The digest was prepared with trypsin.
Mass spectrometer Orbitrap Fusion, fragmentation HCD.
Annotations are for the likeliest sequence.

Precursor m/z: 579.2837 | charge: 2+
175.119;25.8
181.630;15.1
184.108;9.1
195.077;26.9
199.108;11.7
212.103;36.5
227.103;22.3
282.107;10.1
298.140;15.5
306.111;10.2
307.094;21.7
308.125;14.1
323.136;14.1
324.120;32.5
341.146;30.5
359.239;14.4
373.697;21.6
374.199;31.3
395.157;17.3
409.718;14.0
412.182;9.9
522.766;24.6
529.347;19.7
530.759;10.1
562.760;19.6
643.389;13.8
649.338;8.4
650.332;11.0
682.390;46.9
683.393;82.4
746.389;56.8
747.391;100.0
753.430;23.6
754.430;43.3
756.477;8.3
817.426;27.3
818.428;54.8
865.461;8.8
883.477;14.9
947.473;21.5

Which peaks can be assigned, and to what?
y1 +R: 175.119
y5: 649.338
y6 +P: 746.389
y6(2+): 373.697
y7 +A: 817.426
b2 +NP: 212.103
b3 +E: 341.146
b4 +A: 412.182
y6-CH4SO: 682.390
y7-CH4SO: 753.430
b2-NH3: 195.077
b3-H2O: 323.136
b3-NH3: 324.120
b4-NH3: 395.157
a2: 184.108
int(PEA): 298.140

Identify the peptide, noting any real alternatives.
NPEAPVM[Oxidation]LDR [0.99]